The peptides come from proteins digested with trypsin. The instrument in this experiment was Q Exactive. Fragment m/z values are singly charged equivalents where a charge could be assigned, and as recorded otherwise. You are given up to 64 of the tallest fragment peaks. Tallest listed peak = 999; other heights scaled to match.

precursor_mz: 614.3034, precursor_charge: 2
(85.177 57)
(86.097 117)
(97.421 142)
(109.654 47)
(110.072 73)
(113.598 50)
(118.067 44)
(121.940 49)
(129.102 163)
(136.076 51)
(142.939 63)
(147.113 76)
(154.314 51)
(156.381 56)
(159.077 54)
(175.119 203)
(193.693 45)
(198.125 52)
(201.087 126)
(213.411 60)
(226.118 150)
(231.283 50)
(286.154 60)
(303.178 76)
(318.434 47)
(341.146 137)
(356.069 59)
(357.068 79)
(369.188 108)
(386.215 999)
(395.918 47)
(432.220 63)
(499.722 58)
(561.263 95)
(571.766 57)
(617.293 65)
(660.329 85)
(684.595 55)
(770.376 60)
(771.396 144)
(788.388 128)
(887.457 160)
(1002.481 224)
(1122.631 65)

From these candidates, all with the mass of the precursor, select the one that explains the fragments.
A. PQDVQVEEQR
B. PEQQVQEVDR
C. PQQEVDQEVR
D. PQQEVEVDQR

A fits best. b and y ions with a match: 10 for A, 1 for B, 3 for C and 4 for D.

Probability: 99%
Peak labels: 175.12 (y1), 303.18 (y2), 432.22 (y3), 561.26 (y4), 660.33 (y5), 788.39 (y6), 887.46 (y7), 1002.48 (y8), 226.12 (b2), 341.15 (b3), 286.15 (y2-NH3), 770.38 (y6-H2O), 198.13 (a2)